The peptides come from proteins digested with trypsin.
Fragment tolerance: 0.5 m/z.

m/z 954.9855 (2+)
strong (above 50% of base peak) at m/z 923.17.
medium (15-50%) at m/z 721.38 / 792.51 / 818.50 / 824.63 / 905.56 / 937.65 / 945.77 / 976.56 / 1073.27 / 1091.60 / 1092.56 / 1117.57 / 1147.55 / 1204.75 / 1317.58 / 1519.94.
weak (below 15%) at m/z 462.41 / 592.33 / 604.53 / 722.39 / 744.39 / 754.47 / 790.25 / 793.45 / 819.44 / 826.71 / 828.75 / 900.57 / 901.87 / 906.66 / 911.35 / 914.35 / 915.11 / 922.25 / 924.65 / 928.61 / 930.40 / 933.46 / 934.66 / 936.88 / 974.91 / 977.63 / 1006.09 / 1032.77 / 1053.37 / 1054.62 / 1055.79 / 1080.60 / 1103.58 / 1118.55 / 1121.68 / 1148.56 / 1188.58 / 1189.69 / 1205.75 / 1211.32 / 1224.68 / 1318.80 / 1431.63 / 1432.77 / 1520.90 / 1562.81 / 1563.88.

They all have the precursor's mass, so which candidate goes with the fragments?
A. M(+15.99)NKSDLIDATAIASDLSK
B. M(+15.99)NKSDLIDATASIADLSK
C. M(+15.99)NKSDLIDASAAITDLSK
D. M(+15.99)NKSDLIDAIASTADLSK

The answer is D.

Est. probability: 0.99
Peak annotations:
y8 792.51
y11 1091.60
b10 1117.57
y15 1519.94
y11 isotope 1092.56
y16²⁺ 824.63
y12 1204.75
y7 721.38
y10 976.56
y9 905.56
b7 818.50
b8 933.46
y15 isotope 1520.90
y10 isotope 977.63
y12 isotope 1205.75
b11 1188.58
y14 1432.77
b15 1562.81
y7 isotope 722.39
b5 592.33
y4 462.41
y9 isotope 906.66
b7 isotope 819.44
y8 isotope 793.45
b11 isotope 1189.69
b10 isotope 1118.55